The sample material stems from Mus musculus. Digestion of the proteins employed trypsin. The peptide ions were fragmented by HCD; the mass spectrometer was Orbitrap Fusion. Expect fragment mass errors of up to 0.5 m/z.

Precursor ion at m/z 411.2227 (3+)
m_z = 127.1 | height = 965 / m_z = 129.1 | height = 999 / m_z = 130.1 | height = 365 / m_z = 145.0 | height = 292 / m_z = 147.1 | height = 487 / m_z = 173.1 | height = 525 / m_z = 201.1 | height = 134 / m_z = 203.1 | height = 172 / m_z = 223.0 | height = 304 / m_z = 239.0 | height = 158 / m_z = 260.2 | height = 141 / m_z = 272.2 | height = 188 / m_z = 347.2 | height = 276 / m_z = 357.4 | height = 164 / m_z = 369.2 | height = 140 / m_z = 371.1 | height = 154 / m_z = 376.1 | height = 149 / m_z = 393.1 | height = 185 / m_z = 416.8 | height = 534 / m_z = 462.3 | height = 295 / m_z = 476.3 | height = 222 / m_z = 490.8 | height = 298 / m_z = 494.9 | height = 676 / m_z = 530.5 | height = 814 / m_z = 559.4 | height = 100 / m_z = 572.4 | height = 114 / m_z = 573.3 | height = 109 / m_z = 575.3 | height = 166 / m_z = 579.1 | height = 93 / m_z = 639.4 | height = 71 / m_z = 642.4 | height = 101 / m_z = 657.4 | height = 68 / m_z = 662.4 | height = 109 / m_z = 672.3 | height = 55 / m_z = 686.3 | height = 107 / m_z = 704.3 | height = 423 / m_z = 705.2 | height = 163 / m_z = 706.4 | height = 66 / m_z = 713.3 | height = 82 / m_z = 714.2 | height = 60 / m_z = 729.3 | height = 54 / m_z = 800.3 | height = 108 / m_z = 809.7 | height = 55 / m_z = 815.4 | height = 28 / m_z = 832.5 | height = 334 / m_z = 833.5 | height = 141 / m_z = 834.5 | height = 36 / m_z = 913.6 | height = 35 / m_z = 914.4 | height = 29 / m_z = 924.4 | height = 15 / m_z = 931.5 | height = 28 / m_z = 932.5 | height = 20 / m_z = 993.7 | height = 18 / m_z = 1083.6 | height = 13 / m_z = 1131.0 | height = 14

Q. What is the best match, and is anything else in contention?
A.
- GDAGVKELDSLK	99%

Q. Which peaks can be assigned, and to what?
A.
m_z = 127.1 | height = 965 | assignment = unassigned / m_z = 129.1 | height = 999 | assignment = y1-H2O / m_z = 130.1 | height = 365 | assignment = unassigned / m_z = 145.0 | height = 292 | assignment = a2 / m_z = 147.1 | height = 487 | assignment = y1 / m_z = 173.1 | height = 525 | assignment = b2 / m_z = 201.1 | height = 134 | assignment = unassigned / m_z = 203.1 | height = 172 | assignment = unassigned / m_z = 223.0 | height = 304 | assignment = unassigned / m_z = 239.0 | height = 158 | assignment = unassigned / m_z = 260.2 | height = 141 | assignment = y2 / m_z = 272.2 | height = 188 | assignment = unassigned / m_z = 347.2 | height = 276 | assignment = y3 / m_z = 357.4 | height = 164 | assignment = unassigned / m_z = 369.2 | height = 140 | assignment = unassigned / m_z = 371.1 | height = 154 | assignment = unassigned / m_z = 376.1 | height = 149 | assignment = unassigned / m_z = 393.1 | height = 185 | assignment = unassigned / m_z = 416.8 | height = 534 | assignment = y7++ / m_z = 462.3 | height = 295 | assignment = y4 / m_z = 476.3 | height = 222 | assignment = unassigned / m_z = 490.8 | height = 298 | assignment = unassigned / m_z = 494.9 | height = 676 | assignment = y9++ / m_z = 530.5 | height = 814 | assignment = y10++ / m_z = 559.4 | height = 100 | assignment = unassigned / m_z = 572.4 | height = 114 | assignment = unassigned / m_z = 573.3 | height = 109 | assignment = unassigned / m_z = 575.3 | height = 166 | assignment = y5 / m_z = 579.1 | height = 93 | assignment = unassigned / m_z = 639.4 | height = 71 | assignment = b7-H2O / m_z = 642.4 | height = 101 | assignment = unassigned / m_z = 657.4 | height = 68 | assignment = b7 / m_z = 662.4 | height = 109 | assignment = unassigned / m_z = 672.3 | height = 55 | assignment = unassigned / m_z = 686.3 | height = 107 | assignment = unassigned / m_z = 704.3 | height = 423 | assignment = y6 / m_z = 705.2 | height = 163 | assignment = y6 iso1 / m_z = 706.4 | height = 66 | assignment = unassigned / m_z = 713.3 | height = 82 | assignment = unassigned / m_z = 714.2 | height = 60 | assignment = unassigned / m_z = 729.3 | height = 54 | assignment = unassigned / m_z = 800.3 | height = 108 | assignment = unassigned / m_z = 809.7 | height = 55 | assignment = unassigned / m_z = 815.4 | height = 28 | assignment = y7-NH3 / m_z = 832.5 | height = 334 | assignment = y7 / m_z = 833.5 | height = 141 | assignment = y7 iso1 / m_z = 834.5 | height = 36 | assignment = unassigned / m_z = 913.6 | height = 35 | assignment = y8-H2O / m_z = 914.4 | height = 29 | assignment = unassigned / m_z = 924.4 | height = 15 | assignment = unassigned / m_z = 931.5 | height = 28 | assignment = y8 / m_z = 932.5 | height = 20 | assignment = y8 iso1 / m_z = 993.7 | height = 18 | assignment = unassigned / m_z = 1083.6 | height = 13 | assignment = unassigned / m_z = 1131.0 | height = 14 | assignment = unassigned

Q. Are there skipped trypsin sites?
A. 1 (after K6).